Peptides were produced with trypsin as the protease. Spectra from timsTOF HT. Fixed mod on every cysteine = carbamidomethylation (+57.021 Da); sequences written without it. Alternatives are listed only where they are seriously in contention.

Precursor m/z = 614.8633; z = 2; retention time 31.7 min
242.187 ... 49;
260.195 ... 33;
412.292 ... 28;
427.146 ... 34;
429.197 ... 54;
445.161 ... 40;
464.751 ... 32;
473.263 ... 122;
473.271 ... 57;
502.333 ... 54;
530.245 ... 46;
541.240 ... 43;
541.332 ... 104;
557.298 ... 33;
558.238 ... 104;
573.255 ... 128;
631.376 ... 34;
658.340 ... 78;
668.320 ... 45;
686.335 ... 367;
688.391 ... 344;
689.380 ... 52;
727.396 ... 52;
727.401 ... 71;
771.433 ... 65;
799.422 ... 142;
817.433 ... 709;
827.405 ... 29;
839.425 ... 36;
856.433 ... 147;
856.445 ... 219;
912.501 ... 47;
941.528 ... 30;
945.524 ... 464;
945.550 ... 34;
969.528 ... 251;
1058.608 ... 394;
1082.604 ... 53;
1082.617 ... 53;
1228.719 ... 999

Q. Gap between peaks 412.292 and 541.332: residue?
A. Gap 129.040: glutamate (E), residue mass 129.043.

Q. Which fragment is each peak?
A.
y2	260.195
y4	502.333
y5	631.376
y6	688.391
y7	817.433
y8	945.524
y8++	473.263
y9	1058.608
b4	412.292
b5	541.332
b7	727.396
b8	856.445
b9	969.528
b10	1082.604
y2-H2O	242.187
y7-H2O	799.422
y8-NH3++	464.751
b8-NH3	839.425
a9	941.528
prec	1228.719
internal GEEI	429.197

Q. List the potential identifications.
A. GIIKEGEEIIK (0.99)